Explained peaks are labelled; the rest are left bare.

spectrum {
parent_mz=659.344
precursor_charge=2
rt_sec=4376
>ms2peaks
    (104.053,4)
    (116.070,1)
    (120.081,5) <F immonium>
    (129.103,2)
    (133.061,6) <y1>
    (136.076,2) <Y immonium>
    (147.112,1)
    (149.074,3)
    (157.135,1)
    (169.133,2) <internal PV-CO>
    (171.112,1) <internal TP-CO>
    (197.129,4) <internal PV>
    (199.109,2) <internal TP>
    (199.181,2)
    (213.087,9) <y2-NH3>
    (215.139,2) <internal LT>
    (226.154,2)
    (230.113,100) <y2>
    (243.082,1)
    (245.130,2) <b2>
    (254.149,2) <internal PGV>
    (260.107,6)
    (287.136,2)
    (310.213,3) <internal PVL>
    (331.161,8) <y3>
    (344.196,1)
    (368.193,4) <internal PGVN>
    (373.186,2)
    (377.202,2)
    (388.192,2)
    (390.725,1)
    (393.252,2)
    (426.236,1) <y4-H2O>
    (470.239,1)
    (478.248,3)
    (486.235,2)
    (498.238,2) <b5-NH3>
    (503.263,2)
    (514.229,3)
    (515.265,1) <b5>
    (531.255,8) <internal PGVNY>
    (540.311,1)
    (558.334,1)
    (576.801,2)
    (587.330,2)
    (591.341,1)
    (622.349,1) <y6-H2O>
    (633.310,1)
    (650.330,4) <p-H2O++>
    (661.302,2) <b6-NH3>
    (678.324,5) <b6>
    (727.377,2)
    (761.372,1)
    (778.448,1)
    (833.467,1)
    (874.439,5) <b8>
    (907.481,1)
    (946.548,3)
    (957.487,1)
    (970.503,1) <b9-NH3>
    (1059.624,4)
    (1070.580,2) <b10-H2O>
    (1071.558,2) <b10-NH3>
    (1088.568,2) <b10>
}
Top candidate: FPGVNYPVLTPN
Assignment confidence: very strong, 99%
Theoretical neutral mass: 1316.6765 Da; Intensity explained: 73%; Bonds covered: 7 of 11; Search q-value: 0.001; Source protein: Hydroxymethylglutaryl-CoA lyase, mitochondrial (HMGCL, Q29448); Protein positions: 98-109; Organism: Bos taurus; Specificity: one end was not made by the enzyme

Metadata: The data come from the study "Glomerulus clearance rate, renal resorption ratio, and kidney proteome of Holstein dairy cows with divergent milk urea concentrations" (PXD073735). The sample analysed here came from Bos taurus. Sample details: strain: German Holstein; material: kidney cortex and medulla; medium: total mixed ration, 15% crude protein. The digesting enzyme was trypsin. MS/MS acquired on Q Exactive HF.